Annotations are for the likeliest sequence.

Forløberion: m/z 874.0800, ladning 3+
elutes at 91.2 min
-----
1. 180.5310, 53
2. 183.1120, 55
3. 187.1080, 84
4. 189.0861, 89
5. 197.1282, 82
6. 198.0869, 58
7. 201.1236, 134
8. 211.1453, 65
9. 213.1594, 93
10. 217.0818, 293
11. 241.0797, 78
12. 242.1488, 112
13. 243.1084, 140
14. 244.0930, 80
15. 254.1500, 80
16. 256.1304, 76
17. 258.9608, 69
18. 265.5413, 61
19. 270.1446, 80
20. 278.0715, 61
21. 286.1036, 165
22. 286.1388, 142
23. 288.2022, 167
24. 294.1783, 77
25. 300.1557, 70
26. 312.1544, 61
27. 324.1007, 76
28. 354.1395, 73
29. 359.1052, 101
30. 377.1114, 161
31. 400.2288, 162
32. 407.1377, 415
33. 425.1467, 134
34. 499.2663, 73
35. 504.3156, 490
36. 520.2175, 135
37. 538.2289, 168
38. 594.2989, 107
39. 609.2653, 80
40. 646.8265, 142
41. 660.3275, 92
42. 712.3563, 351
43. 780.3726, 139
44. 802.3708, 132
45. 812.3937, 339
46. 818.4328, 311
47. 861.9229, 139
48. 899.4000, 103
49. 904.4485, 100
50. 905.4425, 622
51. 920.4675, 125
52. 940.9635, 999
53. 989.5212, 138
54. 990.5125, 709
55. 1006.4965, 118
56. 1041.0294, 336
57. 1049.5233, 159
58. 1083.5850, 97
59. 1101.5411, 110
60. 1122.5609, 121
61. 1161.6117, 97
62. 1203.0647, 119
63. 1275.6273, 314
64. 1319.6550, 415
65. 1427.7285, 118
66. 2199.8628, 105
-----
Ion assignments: int(TV-18) 183.1120, int(SV) 187.1080, a2 189.0861, int(TV) 201.1236, b2 217.0818, int(QN) 243.1084, int(VAE) 300.1557, int(C(+57.02)Y) 324.1007, b3-18 359.1052, b3 377.1114, y3 400.2288, int(C(+57.02)YT-18) 407.1377, int(C(+57.02)YT) 425.1467, y10(2+) 646.8265, y11(2+) 712.3563, y13(2+) 812.3937, y14(2+) 861.9229, y15(2+) 905.4425, y16(2+) 940.9635, y17(2+) 990.5125, y18(2+) 1041.0294, y19(2+) 1122.5609, y10-17 1275.6273
First choice: SEC(+57.02)YTVASVAEMPQNYRPHPQR
Estimated confidence: 90%
Share of listed intensity explained: 53%
Protein: E3 ubiquitin/ISG15 ligase TRIM25 (TRIM25, Q14258)
Taxon: Homo sapiens
Neutral mass: 2619.218 Da

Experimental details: The sample comes from Homo sapiens. Sample conditions: material: colon mucosa biopsy (sigmoid); clinical group: ulcerative colitis (non-inflamed tissue); method: nanoLC C18, Q Exactive Plus, positive DDA, label-free. For these spectra the fragmentation method was HCD.